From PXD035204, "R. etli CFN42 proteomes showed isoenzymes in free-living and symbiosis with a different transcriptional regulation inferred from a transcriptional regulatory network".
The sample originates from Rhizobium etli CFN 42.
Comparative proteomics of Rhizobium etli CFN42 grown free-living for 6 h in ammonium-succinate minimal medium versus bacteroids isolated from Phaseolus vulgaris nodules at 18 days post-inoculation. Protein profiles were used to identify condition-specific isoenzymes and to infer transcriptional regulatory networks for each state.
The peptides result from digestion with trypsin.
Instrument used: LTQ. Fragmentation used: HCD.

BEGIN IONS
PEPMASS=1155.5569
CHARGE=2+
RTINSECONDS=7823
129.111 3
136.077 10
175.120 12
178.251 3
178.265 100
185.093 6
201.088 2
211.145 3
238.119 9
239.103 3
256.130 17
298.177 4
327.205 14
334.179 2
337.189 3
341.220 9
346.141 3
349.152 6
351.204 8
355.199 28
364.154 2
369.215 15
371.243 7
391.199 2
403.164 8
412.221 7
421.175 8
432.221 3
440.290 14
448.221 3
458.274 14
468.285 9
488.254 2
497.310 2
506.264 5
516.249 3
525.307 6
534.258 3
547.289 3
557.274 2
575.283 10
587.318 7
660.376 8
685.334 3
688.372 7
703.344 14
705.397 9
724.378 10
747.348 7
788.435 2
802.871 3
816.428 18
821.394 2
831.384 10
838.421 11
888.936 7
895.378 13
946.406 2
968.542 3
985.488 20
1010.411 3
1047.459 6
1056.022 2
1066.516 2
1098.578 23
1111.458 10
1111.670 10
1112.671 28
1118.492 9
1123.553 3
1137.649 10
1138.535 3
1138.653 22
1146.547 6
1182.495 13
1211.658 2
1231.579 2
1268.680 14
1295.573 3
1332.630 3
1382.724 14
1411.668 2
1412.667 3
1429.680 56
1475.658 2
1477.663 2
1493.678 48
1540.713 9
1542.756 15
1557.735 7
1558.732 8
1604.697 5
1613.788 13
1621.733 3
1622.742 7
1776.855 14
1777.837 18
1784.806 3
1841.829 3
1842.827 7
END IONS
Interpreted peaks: y1 +R (175.12), y3 +PV (371.24), y4 +S (458.27), y5 +E (587.32), y6 +H (724.38), y7 +N (838.42), y8 +F (985.49), y9 +L (1098.58), y10 +I (1211.66), y11 +G (1268.68), y12 +N (1382.72), y13 +C[Carbamidomethyl] (1542.76), y14 +A (1613.79), y15 +Y (1776.86), y15++ (888.94), b2 +EA (201.09), b3 +Y (364.15), b4 +G (421.18), b5 +I (534.26), y7-NH3 (821.39), b3-H2O (346.14), b4-H2O (403.16), b5-H2O (516.25), a5 (506.26), precursor-H2O++ (1146.55), int(YGI) (334.18), Imm-Y (136.08)
Call: EAYGIYAC[Carbamidomethyl]NGILFNHESPVR (99%)
Molecular formula: C103H152N28O31S
Backbone bonds with an ion: 17 of 19
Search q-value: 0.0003
Measured neutral mass: 2309.099 Da
Residues whose order the peaks leave open: E1-A2, P18-V19
Looks chimeric with: IPSAVGYQPTLATDM[Oxidation]GQMQER, 2+, precursor 1155.05. Ions: b2 (211.15), b3 (298.18), b4 (369.22), y3 (432.22), b5 (468.29), b6 (525.31), b7 (688.37), b8 (816.43), y7 (895.38), y8 (1010.41), y9 (1111.46), y10 (1182.50), y11 (1295.57), y13 (1493.68), y14 (1621.73), y15 (1784.81), y16 (1841.83)